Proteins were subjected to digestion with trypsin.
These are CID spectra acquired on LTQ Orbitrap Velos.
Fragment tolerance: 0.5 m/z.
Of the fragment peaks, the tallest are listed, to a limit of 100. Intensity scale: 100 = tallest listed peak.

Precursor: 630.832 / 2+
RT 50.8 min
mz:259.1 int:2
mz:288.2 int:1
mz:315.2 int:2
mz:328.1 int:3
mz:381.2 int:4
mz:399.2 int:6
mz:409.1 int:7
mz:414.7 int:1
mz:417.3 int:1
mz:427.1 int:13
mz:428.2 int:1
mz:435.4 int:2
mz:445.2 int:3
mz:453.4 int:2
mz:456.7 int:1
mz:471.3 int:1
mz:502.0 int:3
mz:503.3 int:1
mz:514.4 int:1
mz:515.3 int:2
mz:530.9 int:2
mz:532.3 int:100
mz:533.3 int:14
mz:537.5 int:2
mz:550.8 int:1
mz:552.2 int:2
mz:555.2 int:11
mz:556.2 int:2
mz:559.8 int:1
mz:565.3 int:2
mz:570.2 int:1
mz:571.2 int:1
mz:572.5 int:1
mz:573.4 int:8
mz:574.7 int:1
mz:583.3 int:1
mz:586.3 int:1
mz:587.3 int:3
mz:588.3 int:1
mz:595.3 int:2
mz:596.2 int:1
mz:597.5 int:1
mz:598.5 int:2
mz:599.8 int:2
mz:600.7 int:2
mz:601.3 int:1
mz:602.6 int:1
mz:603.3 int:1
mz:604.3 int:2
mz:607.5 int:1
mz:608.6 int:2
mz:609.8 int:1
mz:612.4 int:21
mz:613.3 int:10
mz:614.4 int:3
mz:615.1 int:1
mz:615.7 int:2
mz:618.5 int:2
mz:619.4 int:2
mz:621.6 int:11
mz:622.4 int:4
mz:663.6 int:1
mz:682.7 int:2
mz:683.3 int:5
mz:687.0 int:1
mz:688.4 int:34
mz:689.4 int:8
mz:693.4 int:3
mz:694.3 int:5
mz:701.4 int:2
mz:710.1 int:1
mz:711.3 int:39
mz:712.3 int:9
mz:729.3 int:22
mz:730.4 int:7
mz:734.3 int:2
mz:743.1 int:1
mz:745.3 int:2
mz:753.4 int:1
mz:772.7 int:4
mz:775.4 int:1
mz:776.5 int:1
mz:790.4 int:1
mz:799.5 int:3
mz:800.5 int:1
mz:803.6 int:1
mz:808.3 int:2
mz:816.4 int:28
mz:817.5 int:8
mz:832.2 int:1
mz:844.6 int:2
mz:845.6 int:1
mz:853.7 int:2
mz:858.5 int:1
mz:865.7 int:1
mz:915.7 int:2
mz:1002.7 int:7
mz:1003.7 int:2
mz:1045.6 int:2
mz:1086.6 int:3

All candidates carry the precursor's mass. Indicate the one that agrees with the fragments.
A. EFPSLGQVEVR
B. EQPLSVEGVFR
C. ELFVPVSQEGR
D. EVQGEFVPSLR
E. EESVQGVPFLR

E
Count of matched b and y ions: 7 for A, 6 for B, 4 for C, 3 for D and 14 for E.

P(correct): 99%
Identified fragments: 259.1 (b2) | 328.1 (b3-H2O) | 427.1 (b4-H2O) | 428.2 (b4-H2O M+1) | 445.2 (b4) | 502.0 (y9++) | 515.3 (y4-NH3) | 532.3 (y4) | 533.3 (y4 M+1) | 555.2 (b5-H2O) | 612.4 (b6-H2O) | 613.3 (b6-H2O M+1) | 621.6 (precursor-H2O++) | 688.4 (y6) | 689.4 (y6 M+1) | 711.3 (b7-H2O) | 729.3 (b7) | 730.4 (b7 M+1) | 816.4 (y7) | 817.5 (y7 M+1) | 915.7 (y8) | 1002.7 (y9) | 1003.7 (y9 M+1) | 1086.6 (b10)